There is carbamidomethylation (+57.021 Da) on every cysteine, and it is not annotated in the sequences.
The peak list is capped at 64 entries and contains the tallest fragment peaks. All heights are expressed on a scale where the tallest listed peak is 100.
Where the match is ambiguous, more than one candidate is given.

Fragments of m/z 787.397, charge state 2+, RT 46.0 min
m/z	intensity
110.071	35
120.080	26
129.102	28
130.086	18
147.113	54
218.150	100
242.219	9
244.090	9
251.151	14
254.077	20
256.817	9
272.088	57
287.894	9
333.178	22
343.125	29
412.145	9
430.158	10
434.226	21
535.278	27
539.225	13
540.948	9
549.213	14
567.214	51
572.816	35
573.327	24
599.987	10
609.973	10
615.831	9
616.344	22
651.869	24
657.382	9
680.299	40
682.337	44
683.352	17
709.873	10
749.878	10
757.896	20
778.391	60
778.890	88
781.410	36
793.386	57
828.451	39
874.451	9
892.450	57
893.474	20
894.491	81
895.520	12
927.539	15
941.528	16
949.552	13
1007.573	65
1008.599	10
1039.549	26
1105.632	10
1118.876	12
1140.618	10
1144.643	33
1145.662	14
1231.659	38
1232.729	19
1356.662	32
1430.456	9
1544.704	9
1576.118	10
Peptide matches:
1. (ac)-NDASHLLVFTTDAK	0.99
Mods: acetylation on the N-terminus
Chemical formula: C69H108N18O24
Protein's organism: Homo sapiens
Precursor neutral mass: 1572.779 Da
Order not shown by the fragments: N1-D2
Explained peaks: 218.150 y2, 778.890 precursor-NH3^2+, 894.491 y8, 1007.573 y9, 778.391 precursor-H2O^2+, 892.450 b8, 793.386 b7, 272.088 b2, 147.113 y1, 567.214 b5, 682.337 y6, 680.299 b6, 1231.659 y11, 781.410 y7, 110.071 immonium H, 572.816 y10^2+, 1144.643 y10, 1356.662 b12, 343.125 b3, 129.102 y1-H2O, 535.278 y5, 120.080 immonium F, 616.344 y11^2+, 333.178 y3, 434.226 y4, 254.077 b2-H2O, 130.086 y1-NH3, 251.151 internal HL, 549.213 b5-H2O, 539.225 a5, 430.158 b4, 874.451 b8-H2O, 412.145 b4-H2O, 244.090 a2

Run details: The sample analysed here came from Homo sapiens. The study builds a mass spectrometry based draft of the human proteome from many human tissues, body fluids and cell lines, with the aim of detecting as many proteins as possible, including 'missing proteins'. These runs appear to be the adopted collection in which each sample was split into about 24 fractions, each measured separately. Digested with trypsin. Fragmentation was carried out by HCD.